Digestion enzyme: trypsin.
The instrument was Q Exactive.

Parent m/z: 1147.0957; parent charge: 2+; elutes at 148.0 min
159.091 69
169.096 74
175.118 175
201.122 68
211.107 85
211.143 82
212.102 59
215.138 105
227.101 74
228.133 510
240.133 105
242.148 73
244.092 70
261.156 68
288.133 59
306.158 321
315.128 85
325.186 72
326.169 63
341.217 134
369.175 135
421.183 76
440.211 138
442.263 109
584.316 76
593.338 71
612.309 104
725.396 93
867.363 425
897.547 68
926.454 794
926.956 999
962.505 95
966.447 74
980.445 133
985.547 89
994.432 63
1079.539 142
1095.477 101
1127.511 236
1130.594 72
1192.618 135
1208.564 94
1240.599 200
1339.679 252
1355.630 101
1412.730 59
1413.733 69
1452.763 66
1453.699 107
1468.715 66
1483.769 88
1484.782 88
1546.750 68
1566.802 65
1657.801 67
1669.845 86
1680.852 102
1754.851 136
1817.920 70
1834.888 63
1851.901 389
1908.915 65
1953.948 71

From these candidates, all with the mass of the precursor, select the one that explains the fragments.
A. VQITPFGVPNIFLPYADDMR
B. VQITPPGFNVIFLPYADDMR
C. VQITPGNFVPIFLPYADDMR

Option B.

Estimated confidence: 90%
Peak annotations: 175.118 (y1); 211.107 (b2-NH3); 211.143 (internal LP); 215.138 (internal IT); 228.133 (b2); 242.148 (internal QI); 306.158 (y2); 341.217 (b3); 421.183 (y3); 442.263 (b4); 612.309 (internal PPGFNV); 867.363 (y7); 926.454 (y16^2); 926.956 (y16^2 isotope); 980.445 (y8); 1127.511 (y9); 1240.599 (y10); 1453.699 (y12); 1657.801 (y14); 1754.851 (y15); 1834.888 (y16-NH3); 1851.901 (y16)